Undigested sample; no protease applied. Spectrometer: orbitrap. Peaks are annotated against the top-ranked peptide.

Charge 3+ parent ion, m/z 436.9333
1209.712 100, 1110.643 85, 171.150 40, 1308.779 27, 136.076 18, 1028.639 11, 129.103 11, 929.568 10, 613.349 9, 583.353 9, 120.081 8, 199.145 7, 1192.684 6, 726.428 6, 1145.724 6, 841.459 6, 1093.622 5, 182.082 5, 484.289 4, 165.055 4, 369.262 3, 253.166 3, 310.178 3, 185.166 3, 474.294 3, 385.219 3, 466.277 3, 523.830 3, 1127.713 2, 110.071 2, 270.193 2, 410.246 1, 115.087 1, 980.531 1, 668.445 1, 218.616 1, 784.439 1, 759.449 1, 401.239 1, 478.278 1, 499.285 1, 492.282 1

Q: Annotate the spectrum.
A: [(182.08, "y1 +Y"), (310.18, "y2 +K"), (466.28, "y3 +R"), (613.35, "y4 +F"), (726.43, "y5 +I"), (841.46, "y6 +D"), (499.29, "y7 2+ +R"), (1110.64, "y8 +I"), (1209.71, "y9 +V"), (199.15, "b2 +VV"), (583.35, "b5 +IRD"), (1127.71, "b9"), (980.53, "y7-NH3"), (1093.62, "y8-NH3"), (1192.68, "y9-NH3"), (171.15, "a2"), (1308.78, "precursor"), (270.19, "int IR"), (369.26, "int VIR"), (385.22, "int IRD"), (484.29, "int VIRD"), (120.08, "imm F"), (136.08, "imm Y")]

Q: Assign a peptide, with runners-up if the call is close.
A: VVIRDIFRKY
Posterior probability: 0.99

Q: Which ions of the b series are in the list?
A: b2, b5 and b9.